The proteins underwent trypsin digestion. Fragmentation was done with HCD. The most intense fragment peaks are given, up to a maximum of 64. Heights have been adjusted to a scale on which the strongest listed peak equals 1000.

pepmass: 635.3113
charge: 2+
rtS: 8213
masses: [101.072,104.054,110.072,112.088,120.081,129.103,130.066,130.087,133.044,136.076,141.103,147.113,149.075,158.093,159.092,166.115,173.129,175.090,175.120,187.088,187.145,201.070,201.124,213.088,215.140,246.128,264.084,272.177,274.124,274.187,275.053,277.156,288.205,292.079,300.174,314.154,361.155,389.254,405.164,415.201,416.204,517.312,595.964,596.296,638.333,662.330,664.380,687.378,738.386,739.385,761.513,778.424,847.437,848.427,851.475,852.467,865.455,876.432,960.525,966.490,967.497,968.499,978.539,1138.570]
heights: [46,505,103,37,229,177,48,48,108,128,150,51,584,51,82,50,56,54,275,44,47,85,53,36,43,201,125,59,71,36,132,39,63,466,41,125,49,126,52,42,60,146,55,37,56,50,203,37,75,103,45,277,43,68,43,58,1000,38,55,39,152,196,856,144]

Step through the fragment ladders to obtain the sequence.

Precursor: m/z 635.3113; charge: 2+; neutral mass: 1268.608 Da.

y ions: C-terminus first, starting mass water plus a proton (19.018):
y1 175.120: +156.102 = R
y2 288.205: +113.085 = L/I
y3 389.254: +101.049 = T
y4 517.312: +128.058 = Q
y5 664.380: +147.068 = F
y6 778.424: +114.044 = N
y7 865.455: +87.031 = S
y8 978.539: +113.084 = L/I
y9 1138.570: +160.031 = C(+57.02)
MH+ minus the last y ion: 131.05 = M

b ions read from the N-terminal end; the starting point is a proton (1.007):
b2 292.079: +291.072 = a gap (could be C(+57.02) + M, in either order)
b3 405.164: +113.085 = L/I

MC[+57.0215]LSNFQTIR matches; calculated mass 1268.601 Da. Note that the steps do not separate L from I.

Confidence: 0.99
Assignments: 101.072 [imm(Q)], 104.054 [imm(M)], 112.088 [imm(R-NH3)], 120.081 [imm(F)], 133.044 [imm(C(cam))], 158.093 [y1-NH3], 173.129 [internal LS-CO], 175.120 [y1], 187.145 [internal TI-CO], 201.124 [internal LS], 215.140 [internal TI], 246.128 [internal C[+57.0215]L-CO], 264.084 [a2], 274.124 [internal C[+57.0215]L], 288.205 [y2], 292.079 [b2], 361.155 [internal C[+57.0215]LS], 389.254 [y3], 405.164 [b3], 517.312 [y4], 664.380 [y5], 778.424 [y6], 847.437 [y7-H2O], 848.427 [y7-NH3], 865.455 [y7], 960.525 [y8-H2O], 978.539 [y8], 1138.570 [y9]